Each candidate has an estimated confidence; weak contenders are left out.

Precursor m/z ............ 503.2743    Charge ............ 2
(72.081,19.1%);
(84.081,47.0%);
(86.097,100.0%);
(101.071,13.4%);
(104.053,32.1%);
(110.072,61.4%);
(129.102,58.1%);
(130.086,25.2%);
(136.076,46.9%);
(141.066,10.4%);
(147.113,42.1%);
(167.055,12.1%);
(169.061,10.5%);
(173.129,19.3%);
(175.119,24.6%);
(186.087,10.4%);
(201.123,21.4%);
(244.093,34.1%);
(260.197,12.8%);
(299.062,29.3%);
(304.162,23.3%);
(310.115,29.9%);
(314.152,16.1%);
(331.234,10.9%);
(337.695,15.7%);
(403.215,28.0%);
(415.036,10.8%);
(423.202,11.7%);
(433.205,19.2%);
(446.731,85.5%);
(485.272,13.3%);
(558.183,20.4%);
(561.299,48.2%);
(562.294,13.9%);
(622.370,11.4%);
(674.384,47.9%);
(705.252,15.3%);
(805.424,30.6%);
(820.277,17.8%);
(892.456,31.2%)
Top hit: ISMLKEER (0.99)
Modifications: none; Molecular formula: C42H76N12O14S; Calculated mass: 1004.5325 Da; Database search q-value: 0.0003; Protein's organism: Segatella baroniae; Neutral mass: 1004.534 Da; Order taken from the database: none
Ion assignments:
imm(L/I)	86.097
y7(2+)	446.731
y4	561.299
y5	674.384
imm(K-NH3)	84.081
imm(M)	104.053
y7	892.456
y6	805.424
y6(2+)	403.215
y1	175.119
y2	304.162
b2	201.123
a2	173.129
y3	433.205
b3-H2O	314.152
y5(2+)	337.695

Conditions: This one is from Segatella baroniae B14. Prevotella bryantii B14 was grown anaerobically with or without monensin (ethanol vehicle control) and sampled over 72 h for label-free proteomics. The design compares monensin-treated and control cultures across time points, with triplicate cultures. The sample: strain: B14; material: cells; medium: M2-B. The peptides result from digestion with trypsin. How were the spectra acquired? On Q Exactive HF, using HCD.